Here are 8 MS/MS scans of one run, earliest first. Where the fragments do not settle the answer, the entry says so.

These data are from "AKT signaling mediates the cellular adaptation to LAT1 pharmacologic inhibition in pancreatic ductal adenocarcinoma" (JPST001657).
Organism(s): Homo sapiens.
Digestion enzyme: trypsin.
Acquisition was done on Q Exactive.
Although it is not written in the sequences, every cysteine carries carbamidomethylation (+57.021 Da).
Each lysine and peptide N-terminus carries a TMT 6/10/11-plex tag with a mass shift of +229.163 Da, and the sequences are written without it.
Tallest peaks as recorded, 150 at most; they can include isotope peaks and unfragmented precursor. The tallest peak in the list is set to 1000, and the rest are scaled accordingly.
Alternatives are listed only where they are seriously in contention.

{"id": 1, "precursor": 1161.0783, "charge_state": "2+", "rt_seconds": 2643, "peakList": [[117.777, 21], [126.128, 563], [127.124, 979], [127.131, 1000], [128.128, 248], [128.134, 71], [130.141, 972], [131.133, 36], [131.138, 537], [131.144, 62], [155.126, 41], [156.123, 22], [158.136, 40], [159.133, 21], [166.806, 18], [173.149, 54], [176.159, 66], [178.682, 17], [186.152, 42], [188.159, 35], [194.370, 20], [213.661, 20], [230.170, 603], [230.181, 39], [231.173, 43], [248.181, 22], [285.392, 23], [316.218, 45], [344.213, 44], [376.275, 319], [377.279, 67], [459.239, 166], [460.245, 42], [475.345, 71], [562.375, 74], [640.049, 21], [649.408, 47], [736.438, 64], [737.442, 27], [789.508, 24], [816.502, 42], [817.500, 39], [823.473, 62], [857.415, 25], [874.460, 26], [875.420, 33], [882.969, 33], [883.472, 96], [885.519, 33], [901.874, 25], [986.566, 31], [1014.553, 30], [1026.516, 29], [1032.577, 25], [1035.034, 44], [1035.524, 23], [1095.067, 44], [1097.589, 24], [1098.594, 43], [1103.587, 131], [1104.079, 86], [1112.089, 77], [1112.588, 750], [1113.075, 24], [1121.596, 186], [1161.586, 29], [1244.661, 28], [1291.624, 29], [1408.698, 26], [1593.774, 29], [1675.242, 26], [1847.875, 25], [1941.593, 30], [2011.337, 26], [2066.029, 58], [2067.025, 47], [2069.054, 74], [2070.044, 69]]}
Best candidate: NDKS[+79.9663]EEEQSSSSVK
Confidence: highly likely
Chemical formula: C84[13C]12H161N21[15N]3O39P; Bond coverage: 9 of 13; Protein match: Heterogeneous nuclear ribonucleoproteins C1/C2 (HNRNPC, P07910); Observed mass: 2320.142 Da; Order taken from the database: S4-Q8
Assignments: {"376.275": "y1", "475.345": "y2", "562.375": "y3", "649.408": "y4", "736.438": "y5", "823.473": "y6", "344.213": "b1", "459.239": "b2", "816.502": "b3", "882.969": "y12-H3PO4^2+", "885.519": "b4-H3PO4", "1014.553": "b5-H3PO4", "316.218": "a1", "1112.089": "parent-H3PO4^2+", "230.170": "cleaved tag", "126.128": "reporter ion", "127.124": "reporter ion", "127.131": "reporter ion", "128.128": "reporter ion", "128.134": "reporter ion", "130.141": "reporter ion", "131.133": "reporter ion", "131.138": "reporter ion", "131.144": "reporter ion", "231.173": "cleaved tag isotope", "377.279": "y1 isotope", "460.245": "b2 isotope", "737.442": "y5 isotope", "817.500": "b3 isotope"}

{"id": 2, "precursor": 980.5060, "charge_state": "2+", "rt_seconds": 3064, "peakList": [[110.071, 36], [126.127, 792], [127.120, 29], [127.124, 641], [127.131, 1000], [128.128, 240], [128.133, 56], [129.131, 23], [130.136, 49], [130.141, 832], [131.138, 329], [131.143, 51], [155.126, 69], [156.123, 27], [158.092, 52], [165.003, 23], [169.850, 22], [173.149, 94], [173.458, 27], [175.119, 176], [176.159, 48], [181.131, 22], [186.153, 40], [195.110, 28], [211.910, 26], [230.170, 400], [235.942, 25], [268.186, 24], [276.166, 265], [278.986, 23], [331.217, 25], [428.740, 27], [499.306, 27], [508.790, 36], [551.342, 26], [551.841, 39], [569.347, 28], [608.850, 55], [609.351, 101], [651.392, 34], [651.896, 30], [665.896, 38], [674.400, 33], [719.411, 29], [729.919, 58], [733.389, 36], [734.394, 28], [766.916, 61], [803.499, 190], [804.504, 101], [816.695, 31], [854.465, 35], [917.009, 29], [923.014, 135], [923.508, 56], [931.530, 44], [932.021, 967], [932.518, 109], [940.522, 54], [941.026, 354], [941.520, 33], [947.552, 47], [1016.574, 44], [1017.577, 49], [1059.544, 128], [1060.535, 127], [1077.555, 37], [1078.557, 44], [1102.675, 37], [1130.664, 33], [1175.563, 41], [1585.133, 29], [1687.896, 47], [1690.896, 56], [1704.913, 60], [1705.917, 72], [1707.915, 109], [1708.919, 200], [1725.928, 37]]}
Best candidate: TKDSGS[+79.9663]ISLQETR
Confidence: more likely than not
Not ruled out: TKDS[+79.9663]GSISLQETR - less likely
The site of the modification is ambiguous.
Protein match: STE20-like serine/threonine-protein kinase (SLK, Q9H2G2); Observed mass: 1958.997 Da
Assignments (first sequence): {"175.119": "y1", "276.166": "y2", "733.389": "y6", "331.217": "b1", "803.499": "b3", "947.552": "b5", "158.092": "y1-NH3", "1059.544": "y10-H3PO4", "1016.574": "b6-H3PO4", "508.790": "b6-H3PO4^2+", "608.850": "b8-H3PO4^2+", "931.530": "parent-H3PO4^2+", "230.170": "cleaved tag", "126.127": "reporter ion", "127.120": "reporter ion", "127.124": "reporter ion", "127.131": "reporter ion", "128.128": "reporter ion", "128.133": "reporter ion", "129.131": "reporter ion", "130.136": "reporter ion", "130.141": "reporter ion", "131.138": "reporter ion", "131.143": "reporter ion", "734.394": "y6 isotope", "804.504": "b3 isotope", "1017.577": "b6-H3PO4 isotope"}

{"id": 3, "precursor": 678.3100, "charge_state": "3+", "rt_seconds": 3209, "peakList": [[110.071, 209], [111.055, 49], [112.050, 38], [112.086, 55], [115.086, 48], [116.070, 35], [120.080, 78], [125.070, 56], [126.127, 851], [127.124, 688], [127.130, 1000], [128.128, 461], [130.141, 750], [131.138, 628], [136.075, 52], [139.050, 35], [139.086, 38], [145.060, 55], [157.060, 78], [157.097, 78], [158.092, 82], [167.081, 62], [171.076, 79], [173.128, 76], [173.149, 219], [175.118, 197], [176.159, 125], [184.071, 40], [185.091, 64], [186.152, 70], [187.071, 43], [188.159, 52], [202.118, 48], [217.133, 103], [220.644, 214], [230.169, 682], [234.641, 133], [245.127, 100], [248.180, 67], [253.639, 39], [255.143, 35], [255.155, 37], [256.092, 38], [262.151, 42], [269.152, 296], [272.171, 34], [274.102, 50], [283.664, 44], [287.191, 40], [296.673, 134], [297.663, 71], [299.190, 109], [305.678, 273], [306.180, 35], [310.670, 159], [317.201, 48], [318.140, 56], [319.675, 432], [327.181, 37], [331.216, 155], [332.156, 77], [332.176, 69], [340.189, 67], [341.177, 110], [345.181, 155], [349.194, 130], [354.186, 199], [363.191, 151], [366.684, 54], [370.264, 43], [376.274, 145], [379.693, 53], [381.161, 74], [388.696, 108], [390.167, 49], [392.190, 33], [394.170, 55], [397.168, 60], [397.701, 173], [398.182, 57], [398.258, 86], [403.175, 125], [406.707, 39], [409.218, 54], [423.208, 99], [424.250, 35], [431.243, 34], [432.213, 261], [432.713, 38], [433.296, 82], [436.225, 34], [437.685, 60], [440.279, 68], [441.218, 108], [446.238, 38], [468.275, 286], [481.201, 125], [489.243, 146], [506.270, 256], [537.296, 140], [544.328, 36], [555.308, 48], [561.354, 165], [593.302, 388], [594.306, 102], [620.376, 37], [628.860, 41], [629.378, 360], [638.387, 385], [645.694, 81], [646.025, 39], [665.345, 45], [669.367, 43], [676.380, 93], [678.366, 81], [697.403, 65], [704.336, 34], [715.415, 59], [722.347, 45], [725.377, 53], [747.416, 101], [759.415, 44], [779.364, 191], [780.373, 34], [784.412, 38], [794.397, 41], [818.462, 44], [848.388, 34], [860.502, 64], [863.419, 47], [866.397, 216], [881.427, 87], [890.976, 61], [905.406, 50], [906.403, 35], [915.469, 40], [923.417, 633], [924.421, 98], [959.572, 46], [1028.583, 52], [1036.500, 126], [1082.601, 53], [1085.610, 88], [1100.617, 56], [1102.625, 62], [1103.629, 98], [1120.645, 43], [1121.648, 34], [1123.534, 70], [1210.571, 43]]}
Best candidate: THS[+79.9663]TSSSLGSGESPFSR
Confidence: more likely than not
Not ruled out: THST[+79.9663]SSSLGSGESPFSR - less likely
The site of the modification is ambiguous.
Protein match: Protein NDRG3 (NDRG3, Q9UGV2); Observed mass: 2031.908 Da
Assignments (first sequence): {"175.118": "y1", "262.151": "y2", "409.218": "y3", "506.270": "y4", "253.639": "y4^2+", "593.302": "y5", "722.347": "y6", "779.364": "y7", "866.397": "y8", "923.417": "y9", "1036.500": "y10", "1123.534": "y11", "1210.571": "y12", "331.216": "b1", "468.275": "b2", "234.641": "b2^2+", "318.140": "b3^2+", "158.092": "y1-NH3", "245.127": "y2-NH3", "392.190": "y3-NH3", "489.243": "y4-NH3", "704.336": "y6-H2O", "848.388": "y8-H2O", "905.406": "y9-H2O", "537.296": "b3-H3PO4", "269.152": "b3-H3PO4^2+", "319.675": "b4-H3PO4^2+", "725.377": "b5-H3PO4", "363.191": "b5-H3PO4^2+", "403.175": "b5-H2O^2+", "406.707": "b6-H3PO4^2+", "440.279": "a2", "256.092": "internal SGE-H2O", "274.102": "internal SGE", "110.071": "imm. H", "112.086": "imm. R-NH3", "120.080": "imm. F", "230.169": "cleaved tag", "126.127": "reporter ion", "127.124": "reporter ion", "127.130": "reporter ion", "128.128": "reporter ion", "130.141": "reporter ion", "131.138": "reporter ion", "594.306": "y5 isotope", "780.373": "y7 isotope", "906.403": "y9-H2O isotope", "924.421": "y9 isotope"}

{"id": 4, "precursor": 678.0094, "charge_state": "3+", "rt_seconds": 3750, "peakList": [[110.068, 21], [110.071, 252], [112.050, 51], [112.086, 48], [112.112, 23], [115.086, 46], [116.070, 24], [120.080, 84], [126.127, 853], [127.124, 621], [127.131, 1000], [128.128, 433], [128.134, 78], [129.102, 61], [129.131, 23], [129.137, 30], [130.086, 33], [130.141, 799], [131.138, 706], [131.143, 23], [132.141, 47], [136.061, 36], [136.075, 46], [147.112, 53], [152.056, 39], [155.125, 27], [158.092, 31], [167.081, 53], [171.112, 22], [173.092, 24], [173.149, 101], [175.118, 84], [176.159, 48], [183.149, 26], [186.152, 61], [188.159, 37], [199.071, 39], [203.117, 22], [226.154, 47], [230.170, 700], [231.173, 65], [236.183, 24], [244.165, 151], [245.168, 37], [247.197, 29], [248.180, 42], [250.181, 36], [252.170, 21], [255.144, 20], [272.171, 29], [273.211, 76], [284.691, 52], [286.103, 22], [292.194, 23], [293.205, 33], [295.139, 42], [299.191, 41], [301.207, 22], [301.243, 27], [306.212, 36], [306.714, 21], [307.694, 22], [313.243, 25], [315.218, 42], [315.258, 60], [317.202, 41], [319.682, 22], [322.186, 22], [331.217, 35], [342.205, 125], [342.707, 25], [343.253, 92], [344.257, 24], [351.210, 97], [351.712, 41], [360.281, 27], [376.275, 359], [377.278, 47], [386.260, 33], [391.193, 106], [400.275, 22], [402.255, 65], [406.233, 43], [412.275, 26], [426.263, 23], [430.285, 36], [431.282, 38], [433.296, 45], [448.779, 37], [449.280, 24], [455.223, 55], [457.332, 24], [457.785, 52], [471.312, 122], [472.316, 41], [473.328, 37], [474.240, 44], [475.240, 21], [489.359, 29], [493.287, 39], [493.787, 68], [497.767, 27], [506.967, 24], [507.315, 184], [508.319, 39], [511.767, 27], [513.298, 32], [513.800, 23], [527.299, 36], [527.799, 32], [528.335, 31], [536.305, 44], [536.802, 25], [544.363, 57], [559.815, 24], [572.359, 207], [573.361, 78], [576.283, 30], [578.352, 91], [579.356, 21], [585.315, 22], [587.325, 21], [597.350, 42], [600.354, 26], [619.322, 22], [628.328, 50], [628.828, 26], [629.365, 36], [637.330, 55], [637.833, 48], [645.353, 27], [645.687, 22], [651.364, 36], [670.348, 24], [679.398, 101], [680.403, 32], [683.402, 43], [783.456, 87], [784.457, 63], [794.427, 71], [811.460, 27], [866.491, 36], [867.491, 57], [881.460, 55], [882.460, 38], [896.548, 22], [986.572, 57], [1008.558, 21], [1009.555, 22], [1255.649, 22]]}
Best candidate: LRS[+79.9663]DAGLESDTAMK
Confidence: almost certain
Chemical formula: C76[13C]8H145N20[15N]2O31PS; Bond coverage: 10 of 13; Protein match: Nucleolar RNA helicase 2 (DDX21, Q9NR30); Observed mass: 2031.006 Da; Order taken from the database: S3-D4, A5-G6, D10-T11
Assignments: {"376.275": "y1", "507.315": "y2", "578.352": "y3", "794.427": "y5", "881.460": "y6", "343.253": "b1", "250.181": "b2^2+", "391.193": "b4^2+", "455.223": "b6^2+", "511.767": "b7^2+", "576.283": "b8^2+", "284.691": "b3-H3PO4^2+", "683.402": "b4-H3PO4", "342.205": "b4-H3PO4^2+", "811.460": "b6-H3PO4", "406.233": "b6-H3PO4^2+", "527.299": "b8-H3PO4^2+", "1255.649": "b10-H3PO4", "628.328": "b10-H3PO4^2+", "315.258": "a1", "645.353": "parent-H3PO4^3+", "112.086": "imm. R-NH3", "230.170": "cleaved tag", "126.127": "reporter ion", "127.124": "reporter ion", "127.131": "reporter ion", "128.128": "reporter ion", "128.134": "reporter ion", "129.131": "reporter ion", "129.137": "reporter ion", "130.141": "reporter ion", "131.138": "reporter ion", "131.143": "reporter ion", "132.141": "reporter ion isotope", "231.173": "cleaved tag isotope", "342.707": "b4-H3PO4^2+ isotope", "344.257": "b1 isotope", "377.278": "y1 isotope", "508.319": "y2 isotope", "527.799": "b8-H3PO4^2+ isotope", "579.356": "y3 isotope", "628.828": "b10-H3PO4^2+ isotope", "645.687": "parent-H3PO4^3+ isotope", "882.460": "y6 isotope"}

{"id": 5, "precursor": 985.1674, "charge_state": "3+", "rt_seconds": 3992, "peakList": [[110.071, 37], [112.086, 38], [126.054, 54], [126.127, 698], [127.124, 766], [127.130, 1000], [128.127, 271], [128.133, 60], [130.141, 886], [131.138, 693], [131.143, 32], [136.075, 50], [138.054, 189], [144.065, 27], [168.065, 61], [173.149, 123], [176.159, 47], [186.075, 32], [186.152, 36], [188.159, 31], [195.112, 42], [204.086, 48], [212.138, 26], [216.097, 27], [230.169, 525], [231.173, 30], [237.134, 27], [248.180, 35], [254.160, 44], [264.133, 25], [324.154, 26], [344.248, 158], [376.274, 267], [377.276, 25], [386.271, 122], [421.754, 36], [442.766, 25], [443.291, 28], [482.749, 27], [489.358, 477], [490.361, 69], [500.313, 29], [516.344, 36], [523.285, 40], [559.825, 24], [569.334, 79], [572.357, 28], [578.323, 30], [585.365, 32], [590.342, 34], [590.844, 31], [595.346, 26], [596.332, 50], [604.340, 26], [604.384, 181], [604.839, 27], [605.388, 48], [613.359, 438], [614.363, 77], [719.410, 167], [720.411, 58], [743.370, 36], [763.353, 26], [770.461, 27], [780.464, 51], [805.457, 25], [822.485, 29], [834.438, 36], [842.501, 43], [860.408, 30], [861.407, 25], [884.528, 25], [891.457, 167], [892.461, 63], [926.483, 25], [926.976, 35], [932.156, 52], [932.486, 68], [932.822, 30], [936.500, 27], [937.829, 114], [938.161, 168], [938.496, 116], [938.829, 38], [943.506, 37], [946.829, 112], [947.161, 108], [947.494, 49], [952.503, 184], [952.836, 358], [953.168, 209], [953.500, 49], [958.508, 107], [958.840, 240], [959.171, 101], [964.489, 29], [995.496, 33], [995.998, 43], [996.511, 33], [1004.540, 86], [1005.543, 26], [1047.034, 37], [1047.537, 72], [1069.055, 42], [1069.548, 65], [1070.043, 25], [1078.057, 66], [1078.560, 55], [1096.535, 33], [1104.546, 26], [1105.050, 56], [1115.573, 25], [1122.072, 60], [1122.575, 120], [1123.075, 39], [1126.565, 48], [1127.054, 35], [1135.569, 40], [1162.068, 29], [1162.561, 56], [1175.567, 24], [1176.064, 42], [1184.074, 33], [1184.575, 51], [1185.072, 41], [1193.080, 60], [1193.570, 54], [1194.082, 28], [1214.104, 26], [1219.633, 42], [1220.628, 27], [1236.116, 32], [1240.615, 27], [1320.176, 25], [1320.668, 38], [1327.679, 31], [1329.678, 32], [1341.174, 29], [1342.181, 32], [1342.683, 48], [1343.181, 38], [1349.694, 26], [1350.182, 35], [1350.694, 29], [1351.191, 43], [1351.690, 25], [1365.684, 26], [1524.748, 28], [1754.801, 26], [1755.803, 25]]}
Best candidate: RGTSPRPPEGGLGYS[+79.9663]QLGDDDLK
Confidence: about even
Not ruled out: RGTS[+79.9663]PRPPEGGLGYSQLGDDDLK - about even
The site of the modification is ambiguous.
Observed mass: 2952.480 Da
Assignments (first sequence): {"376.274": "y1", "489.358": "y2", "604.384": "y3", "719.410": "y4", "834.438": "y5", "891.457": "y6", "1004.540": "y7", "1162.068": "y19^2+", "386.271": "b1", "443.291": "b2", "884.528": "b6", "442.766": "b6^2+", "604.340": "b9^2+", "1115.573": "y8-NH3", "613.359": "b4-H2O", "926.483": "b16-H3PO4^2+", "1069.055": "b19-H3PO4^2+", "1126.565": "b20-H3PO4^2+", "1184.074": "b21-H3PO4^2+", "1240.615": "b22-H3PO4^2+", "516.344": "a3", "952.503": "parent-H3PO4^3+", "324.154": "internal PPE", "112.086": "imm. R-NH3", "136.075": "imm. Y", "230.169": "cleaved tag", "126.127": "reporter ion", "127.124": "reporter ion", "127.130": "reporter ion", "128.127": "reporter ion", "128.133": "reporter ion", "130.141": "reporter ion", "131.138": "reporter ion", "131.143": "reporter ion", "231.173": "cleaved tag isotope", "377.276": "y1 isotope", "490.361": "y2 isotope", "604.839": "b9^2+ isotope", "605.388": "y3 isotope", "614.363": "b4-H2O isotope", "720.411": "y4 isotope", "892.461": "y6 isotope", "952.836": "parent-H3PO4^3+ isotope", "953.168": "parent-H3PO4^3+ 2nd isotope", "953.500": "parent-H3PO4^3+ 3rd isotope", "1005.543": "y7 isotope", "1069.548": "b19-H3PO4^2+ isotope", "1070.043": "b19-H3PO4^2+ 2nd isotope", "1162.561": "y19^2+ isotope", "1184.575": "b21-H3PO4^2+ isotope", "1185.072": "b21-H3PO4^2+ 2nd isotope"}

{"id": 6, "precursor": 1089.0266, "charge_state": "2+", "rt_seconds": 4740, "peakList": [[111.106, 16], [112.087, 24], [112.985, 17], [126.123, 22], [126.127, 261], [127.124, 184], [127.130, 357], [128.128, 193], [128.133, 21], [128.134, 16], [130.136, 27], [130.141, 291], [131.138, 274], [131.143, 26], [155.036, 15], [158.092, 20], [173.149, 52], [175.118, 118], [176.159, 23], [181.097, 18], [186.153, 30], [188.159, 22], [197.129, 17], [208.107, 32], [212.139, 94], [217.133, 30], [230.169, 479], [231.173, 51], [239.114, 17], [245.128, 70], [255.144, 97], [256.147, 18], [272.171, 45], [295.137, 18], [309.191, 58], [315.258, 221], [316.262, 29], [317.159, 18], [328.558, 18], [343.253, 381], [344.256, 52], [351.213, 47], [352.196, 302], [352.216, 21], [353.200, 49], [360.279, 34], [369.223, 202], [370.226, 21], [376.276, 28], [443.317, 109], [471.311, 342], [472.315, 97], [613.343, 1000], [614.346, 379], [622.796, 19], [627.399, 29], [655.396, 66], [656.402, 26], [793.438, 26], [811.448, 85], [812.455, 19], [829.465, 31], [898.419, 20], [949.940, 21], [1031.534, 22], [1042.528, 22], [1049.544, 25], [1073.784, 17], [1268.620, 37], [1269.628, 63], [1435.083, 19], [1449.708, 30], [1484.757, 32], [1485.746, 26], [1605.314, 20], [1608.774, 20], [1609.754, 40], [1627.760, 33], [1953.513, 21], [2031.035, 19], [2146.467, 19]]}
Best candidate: LQPSSS[+79.9663]PENSLDPFPPR
Confidence: more likely than not
Not ruled out: LQPSS[+79.9663]SPENSLDPFPPR - less likely
The site of the modification is ambiguous.
Protein match: Ataxin-2-like protein (ATXN2L, Q8WWM7); Observed mass: 2176.039 Da
Assignments (first sequence): {"175.118": "y1", "272.171": "y2", "369.223": "y3", "613.343": "y5", "1042.528": "y9", "1268.620": "y11", "343.253": "b1", "471.311": "b2", "655.396": "b4", "158.092": "y1-NH3", "255.144": "y2-NH3", "351.213": "y3-H2O", "352.196": "y3-NH3", "1608.774": "y15-H3PO4", "811.448": "b6-H3PO4", "315.258": "a1", "443.317": "a2", "627.399": "a4", "217.133": "internal PF-CO", "245.128": "internal PF", "112.087": "imm. R-NH3", "230.169": "cleaved tag", "126.123": "reporter ion", "126.127": "reporter ion", "127.124": "reporter ion", "127.130": "reporter ion", "128.128": "reporter ion", "128.133": "reporter ion", "128.134": "reporter ion", "130.136": "reporter ion", "130.141": "reporter ion", "131.138": "reporter ion", "131.143": "reporter ion", "231.173": "cleaved tag isotope", "256.147": "y2-NH3 isotope", "316.262": "a1 isotope", "344.256": "b1 isotope", "352.216": "y3-H2O isotope", "353.200": "y3-NH3 isotope", "370.226": "y3 isotope", "472.315": "b2 isotope", "614.346": "y5 isotope", "656.402": "b4 isotope", "812.455": "b6-H3PO4 isotope"}

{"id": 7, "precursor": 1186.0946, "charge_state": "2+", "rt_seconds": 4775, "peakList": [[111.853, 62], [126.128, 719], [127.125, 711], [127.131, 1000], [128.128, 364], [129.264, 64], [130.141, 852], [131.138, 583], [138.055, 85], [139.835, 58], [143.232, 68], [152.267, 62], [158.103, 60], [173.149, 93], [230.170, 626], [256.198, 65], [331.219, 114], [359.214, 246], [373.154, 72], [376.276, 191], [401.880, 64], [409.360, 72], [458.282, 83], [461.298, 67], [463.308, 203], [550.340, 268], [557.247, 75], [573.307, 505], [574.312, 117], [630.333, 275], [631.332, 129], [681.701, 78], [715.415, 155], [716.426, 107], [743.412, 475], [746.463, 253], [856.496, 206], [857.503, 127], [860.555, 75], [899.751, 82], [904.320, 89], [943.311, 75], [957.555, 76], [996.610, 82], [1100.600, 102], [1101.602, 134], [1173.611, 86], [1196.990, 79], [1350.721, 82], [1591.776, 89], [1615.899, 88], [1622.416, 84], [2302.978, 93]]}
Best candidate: EVDGLLTSEPMGS[+79.9663]PVSSK
Confidence: almost certain
Chemical formula: C93[13C]8H170N21[15N]2O37PS; Bond coverage: 12 of 17; Protein match: Ataxin-2-like protein (ATXN2L, Q8WWM7); Observed mass: 2370.175 Da; Order taken from the database: S8-E9, P10-S13, P14-V15
Assignments: {"376.276": "y1", "463.308": "y2", "550.340": "y3", "746.463": "y5", "359.214": "b1", "458.282": "b2", "573.307": "b3", "630.333": "b4", "743.412": "b5", "856.496": "b6", "957.555": "b7", "1173.611": "b9", "1100.600": "y9-H3PO4", "331.219": "a1", "715.415": "a5", "230.170": "cleaved tag", "126.128": "reporter ion", "127.125": "reporter ion", "127.131": "reporter ion", "128.128": "reporter ion", "130.141": "reporter ion", "131.138": "reporter ion", "574.312": "b3 isotope", "631.332": "b4 isotope", "857.503": "b6 isotope", "1101.602": "y9-H3PO4 isotope"}

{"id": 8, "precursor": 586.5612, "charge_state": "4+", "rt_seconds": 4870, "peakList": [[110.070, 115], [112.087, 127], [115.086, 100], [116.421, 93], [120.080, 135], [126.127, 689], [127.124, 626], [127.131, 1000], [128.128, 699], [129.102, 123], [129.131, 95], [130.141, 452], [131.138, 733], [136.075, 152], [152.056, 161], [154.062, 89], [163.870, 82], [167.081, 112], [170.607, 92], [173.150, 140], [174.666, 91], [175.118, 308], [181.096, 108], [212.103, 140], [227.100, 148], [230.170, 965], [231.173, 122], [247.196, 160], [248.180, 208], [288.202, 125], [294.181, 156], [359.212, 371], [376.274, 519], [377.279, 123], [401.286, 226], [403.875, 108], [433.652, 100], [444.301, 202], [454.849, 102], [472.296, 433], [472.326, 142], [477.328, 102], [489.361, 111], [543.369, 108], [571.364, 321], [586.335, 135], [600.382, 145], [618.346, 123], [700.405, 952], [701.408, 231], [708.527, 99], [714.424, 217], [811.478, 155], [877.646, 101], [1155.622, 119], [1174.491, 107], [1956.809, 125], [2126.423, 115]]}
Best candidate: ELVEPLT[+79.9663]PSGEAPNQALLR
Confidence: highly likely
Not ruled out: ELVEPLTPS[+79.9663]GEAPNQALLR - less likely
The site of the modification is ambiguous.
Chemical formula: C97[13C]4H169N25[15N]O35P; Bond coverage: 11 of 18; Protein match: Epidermal growth factor receptor (EGFR, P00533); Observed mass: 2342.216 Da; Order taken from the database: P5-A12
Assignments (first sequence): {"175.118": "y1", "288.202": "y2", "401.286": "y3", "472.326": "y4", "600.382": "y5", "714.424": "y6", "811.478": "y7", "359.212": "b1", "472.296": "b2", "571.364": "b3", "700.405": "b4", "444.301": "a2", "543.369": "a3", "212.103": "internal PN", "227.100": "internal EP", "112.087": "imm. R-NH3", "230.170": "cleaved tag", "126.127": "reporter ion", "127.124": "reporter ion", "127.131": "reporter ion", "128.128": "reporter ion", "129.131": "reporter ion", "130.141": "reporter ion", "131.138": "reporter ion", "231.173": "cleaved tag isotope", "701.408": "b4 isotope"}